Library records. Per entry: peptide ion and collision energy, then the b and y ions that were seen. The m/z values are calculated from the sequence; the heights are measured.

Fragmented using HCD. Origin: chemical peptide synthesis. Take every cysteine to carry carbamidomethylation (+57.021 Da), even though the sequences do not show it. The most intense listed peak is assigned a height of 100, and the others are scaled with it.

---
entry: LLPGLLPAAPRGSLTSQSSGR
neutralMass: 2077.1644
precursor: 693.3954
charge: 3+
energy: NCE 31
mz_array: [175.119, 227.175, 381.250, 406.204, 494.334, 534.263, 607.418, 616.821, 621.295, 652.339, 687.858, 722.343, 736.384, 792.926, 849.468, 877.979, 922.459, 926.505, 979.480, 1232.634]
intensity_array: [0.9, 2.4, 6.7, 0.3, 0.9, 0.1, 0.4, 1.8, 0.3, 1.4, 2.7, 0.3, 100.0, 15.9, 5.7, 14.0, 0.1, 30.4, 0.6, 0.1]
assignment: ["y1", "b2", "b4", "y4", "b5", "y5", "b6", "y12²⁺", "y6", "y13²⁺", "y14²⁺", "y7", "y15²⁺", "y16²⁺", "y17²⁺", "y18²⁺", "y9", "y19²⁺", "y10", "y12"]

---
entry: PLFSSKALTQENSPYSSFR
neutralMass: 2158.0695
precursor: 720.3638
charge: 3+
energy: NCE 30
mz_array: [175.119, 211.144, 322.187, 330.161, 358.213, 378.687, 409.219, 422.203, 445.245, 473.274, 496.251, 532.277, 537.303, 601.824, 658.299, 658.846, 659.315, 702.362, 731.409, 756.367, 814.407, 843.400, 857.923, 901.439, 945.540, 957.442, 974.974, 1031.516, 1073.599, 1086.485, 1202.642, 1214.544, 1315.591, 1428.675, 1499.713]
intensity_array: [13.5, 70.8, 4.3, 2.1, 13.2, 36.7, 8.5, 7.8, 5.1, 2.0, 20.9, 3.7, 3.1, 5.7, 2.6, 4.6, 19.2, 8.7, 6.8, 100.0, 6.7, 35.7, 6.5, 14.2, 4.9, 36.7, 45.4, 13.8, 3.7, 22.4, 4.6, 11.7, 15.0, 7.9, 7.2]
assignment: ["y1", "b2", "y2", "y5²⁺", "b3", "y6²⁺", "y3", "y7²⁺", "b4", "b9²⁺", "y4", "b5", "b10²⁺", "b11²⁺", "y11²⁺", "b12²⁺", "y5", "b13²⁺", "b7", "y6", "y14²⁺", "y7", "y15²⁺", "y16²⁺", "b9", "y8", "y17²⁺", "y18²⁺", "b10", "y9", "b11", "y10", "y11", "y12", "y13"]

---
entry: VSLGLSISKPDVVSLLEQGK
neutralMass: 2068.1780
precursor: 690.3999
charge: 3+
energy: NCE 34
mz_array: [147.113, 187.108, 204.134, 332.193, 357.213, 461.235, 574.320, 592.830, 648.382, 656.877, 700.393, 756.935, 774.436, 800.451, 856.993, 873.504, 885.504, 942.046, 972.572, 985.562, 1184.652, 1399.779]
intensity_array: [34.0, 61.5, 36.1, 39.5, 23.1, 40.7, 47.2, 15.9, 6.7, 21.0, 19.2, 15.0, 63.5, 52.8, 12.9, 28.3, 48.5, 16.3, 14.1, 18.0, 100.0, 8.9]
assignment: ["y1", "b2", "y2", "y3", "b4", "y4", "y5", "y11²⁺", "b13²⁺", "y12²⁺", "y13²⁺", "y14²⁺", "y7", "y15²⁺", "y16²⁺", "y8", "y17²⁺", "y18²⁺", "y9", "y19²⁺", "y11", "y13"]

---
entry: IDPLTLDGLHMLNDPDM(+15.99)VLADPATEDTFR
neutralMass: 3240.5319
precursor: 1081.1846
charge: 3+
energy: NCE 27
mz_array: [175.119, 229.118, 326.171, 423.235, 439.255, 468.725, 526.238, 538.262, 540.303, 618.299, 653.387, 667.305, 667.833, 741.351, 768.352, 774.890, 825.435, 839.389, 847.391, 880.930, 904.904, 936.442, 954.448, 1003.982, 1018.467, 1051.469, 1060.524, 1096.042, 1122.506, 1152.517, 1153.556, 1206.619, 1235.590, 1237.601, 1295.083, 1319.703, 1334.659, 1351.625, 1352.646, 1402.149, 1433.746, 1481.694, 1507.218, 1548.773, 1596.721, 1693.774, 1760.852]
intensity_array: [1.9, 4.7, 6.3, 4.7, 3.0, 13.2, 2.6, 4.5, 10.3, 1.7, 4.8, 3.9, 1.5, 1.5, 7.0, 1.6, 1.7, 4.4, 13.9, 9.1, 2.1, 100.0, 17.1, 14.6, 1.6, 46.6, 10.5, 2.7, 59.7, 2.0, 3.9, 7.0, 43.7, 7.5, 3.7, 8.6, 8.5, 3.3, 5.4, 4.3, 6.4, 2.4, 2.5, 15.4, 1.5, 2.3, 1.5]
assignment: ["y1", "b2", "b3", "y3", "b4", "y8²⁺", "y9²⁺", "y4", "b5", "y11²⁺", "b6", "y5", "y12²⁺", "y13²⁺", "y6", "b14²⁺", "b8", "y7", "y15²⁺", "b16²⁺", "y16²⁺", "y8", "b17²⁺", "b18²⁺", "y18²⁺", "y9", "b19²⁺", "b20²⁺", "y10", "y20²⁺", "b21²⁺", "b11", "y11", "b23²⁺", "y23²⁺", "b12", "y12", "y24²⁺", "b25²⁺", "y25²⁺", "b13", "y13", "y27²⁺", "b14", "y14", "y15", "b16"]

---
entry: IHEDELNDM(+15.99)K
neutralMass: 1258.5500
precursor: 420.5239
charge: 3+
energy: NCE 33
mz_array: [147.113, 248.114, 251.150, 262.113, 294.148, 380.193, 409.175, 495.220, 523.218, 624.262, 636.302, 737.346]
intensity_array: [31.8, 4.0, 83.4, 3.8, 55.0, 28.3, 24.2, 67.2, 70.1, 100.0, 6.8, 7.7]
assignment: ["y1", "b4²⁺", "b2", "y4²⁺", "y2", "b3", "y3", "b4", "y4", "b5", "y5", "b6"]

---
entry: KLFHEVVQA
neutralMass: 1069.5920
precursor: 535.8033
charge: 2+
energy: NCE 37
mz_array: [218.114, 242.186, 263.660, 317.182, 328.182, 377.716, 389.255, 427.250, 491.279, 526.314, 655.356, 682.352, 754.425, 829.420, 853.493, 942.504, 981.552]
intensity_array: [33.6, 4.0, 7.1, 6.3, 62.9, 59.9, 7.8, 16.1, 3.5, 37.5, 68.5, 1.6, 100.0, 0.8, 49.6, 0.7, 1.5]
assignment: ["y2", "b2", "b4²⁺", "y3", "b5²⁺", "b6²⁺", "b3", "b7²⁺", "b8²⁺", "b4", "b5", "y6", "b6", "y7", "b7", "y8", "b8"]

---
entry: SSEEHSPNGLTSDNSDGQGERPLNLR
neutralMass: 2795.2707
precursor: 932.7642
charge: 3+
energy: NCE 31
mz_array: [175.071, 175.119, 288.203, 304.114, 384.746, 402.246, 433.157, 570.215, 570.318, 612.383, 657.247, 728.369, 768.484, 785.882, 829.398, 868.343, 879.922, 936.464, 964.975, 1021.996, 1038.449, 1070.522, 1114.039, 1139.628, 1182.568, 1341.555, 1455.730, 1657.657]
intensity_array: [4.3, 14.8, 1.9, 5.8, 8.9, 2.1, 5.2, 50.6, 72.6, 14.9, 72.7, 39.4, 2.6, 2.5, 8.0, 3.7, 16.7, 5.0, 8.7, 6.4, 4.3, 100.0, 43.1, 12.4, 8.5, 2.2, 2.4, 2.3]
assignment: ["b2", "y1", "y2", "b3", "y6²⁺", "y3", "b4", "b5", "y10²⁺", "y5", "b6", "y13²⁺", "y6", "y14²⁺", "y15²⁺", "b8", "y16²⁺", "y17²⁺", "y18²⁺", "y19²⁺", "b10", "y20²⁺", "y21²⁺", "y10", "y22²⁺", "b13", "y13", "b16"]

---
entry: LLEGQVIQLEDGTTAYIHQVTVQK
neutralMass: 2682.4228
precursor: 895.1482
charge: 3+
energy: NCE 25
mz_array: [147.113, 227.175, 275.171, 356.218, 374.240, 413.239, 420.240, 475.287, 541.298, 558.314, 574.356, 640.366, 644.356, 694.880, 702.414, 723.391, 753.451, 780.904, 839.473, 845.426, 881.509, 901.968, 952.557, 965.997, 994.593, 1022.539, 1072.073, 1115.621, 1123.636, 1136.103, 1155.602, 1164.613, 1186.658, 1229.135, 1285.677, 1287.706, 1560.802]
intensity_array: [3.6, 39.3, 6.1, 13.2, 1.2, 4.6, 2.0, 5.2, 13.1, 1.6, 1.5, 28.2, 3.5, 1.5, 6.1, 6.3, 12.6, 11.0, 9.1, 25.3, 5.8, 33.5, 5.4, 57.7, 5.7, 100.0, 46.1, 4.9, 1.7, 8.3, 1.7, 42.2, 1.6, 47.1, 3.0, 1.3, 1.4]
assignment: ["y1", "b2", "y2", "b3", "y3", "b4", "y7²⁺", "y4", "b5", "y9²⁺", "y5", "b6", "y11²⁺", "y12²⁺", "y6", "y13²⁺", "b7", "y14²⁺", "y7", "y15²⁺", "b8", "y16²⁺", "y8", "y17²⁺", "b9", "y18²⁺", "y19²⁺", "y9", "b10", "y20²⁺", "b21²⁺", "y21²⁺", "y10", "y22²⁺", "y23²⁺", "y11", "y14"]